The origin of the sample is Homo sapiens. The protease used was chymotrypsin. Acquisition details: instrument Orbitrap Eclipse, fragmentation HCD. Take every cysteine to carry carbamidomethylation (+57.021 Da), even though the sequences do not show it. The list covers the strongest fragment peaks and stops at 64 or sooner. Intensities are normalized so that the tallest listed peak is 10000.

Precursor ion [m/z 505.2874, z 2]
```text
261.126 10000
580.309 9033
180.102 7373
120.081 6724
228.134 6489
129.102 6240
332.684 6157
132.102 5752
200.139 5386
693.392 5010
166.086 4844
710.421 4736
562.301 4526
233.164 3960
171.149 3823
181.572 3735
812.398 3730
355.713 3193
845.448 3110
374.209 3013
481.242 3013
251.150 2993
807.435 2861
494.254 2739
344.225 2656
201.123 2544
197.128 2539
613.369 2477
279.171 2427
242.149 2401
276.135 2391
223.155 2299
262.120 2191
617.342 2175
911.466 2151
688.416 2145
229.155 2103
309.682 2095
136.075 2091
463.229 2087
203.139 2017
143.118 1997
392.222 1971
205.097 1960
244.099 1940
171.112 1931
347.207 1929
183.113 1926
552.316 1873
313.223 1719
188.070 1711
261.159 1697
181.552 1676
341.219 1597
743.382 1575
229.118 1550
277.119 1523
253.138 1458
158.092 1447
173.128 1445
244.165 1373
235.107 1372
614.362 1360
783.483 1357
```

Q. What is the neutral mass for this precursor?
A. Mass (neutral) 1008.560 Da, computed as (m/z − 1.00728) × 2.

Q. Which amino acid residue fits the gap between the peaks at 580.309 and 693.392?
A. A gap of 113.083 fits leucine or isoleucine (L/I), residue mass 113.084.

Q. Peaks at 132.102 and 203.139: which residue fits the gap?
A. Delta = 71.037; match: alanine (A) (residue mass 71.037).

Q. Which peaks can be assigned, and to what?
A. 132.102 (y1), 203.139 (y2), 223.155 (a2), 251.150 (b2), 463.229 (b4-H2O), 481.242 (b4), 552.316 (a5), 562.301 (b5-H2O), 580.309 (b5), 693.392 (b6), 807.435 (b7)

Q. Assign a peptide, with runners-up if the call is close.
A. HIETVINAL, probability 99%